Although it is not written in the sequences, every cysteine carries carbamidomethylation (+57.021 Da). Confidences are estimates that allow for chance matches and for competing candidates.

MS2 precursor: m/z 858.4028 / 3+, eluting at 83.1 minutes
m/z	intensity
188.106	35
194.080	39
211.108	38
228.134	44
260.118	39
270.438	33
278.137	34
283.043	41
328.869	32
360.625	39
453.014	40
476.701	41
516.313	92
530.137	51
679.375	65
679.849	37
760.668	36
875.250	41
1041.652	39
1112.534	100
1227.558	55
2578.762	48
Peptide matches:
1. VQPQEHVIDQGDDGDNFYVIER (low, 60%)
Neutral mass: 2572.187 Da
Interpreted peaks: y4 (516.313) | y5 (679.375) | y9 (1112.534) | y10 (1227.558) | b2 (228.134) | b2-NH3 (211.108)

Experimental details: Species sampled: Sparus aurata. The sample: material: liver; trial: overcrowding; time: 54 days. Proteolysis was carried out with trypsin. Spectra were acquired on Q Exactive.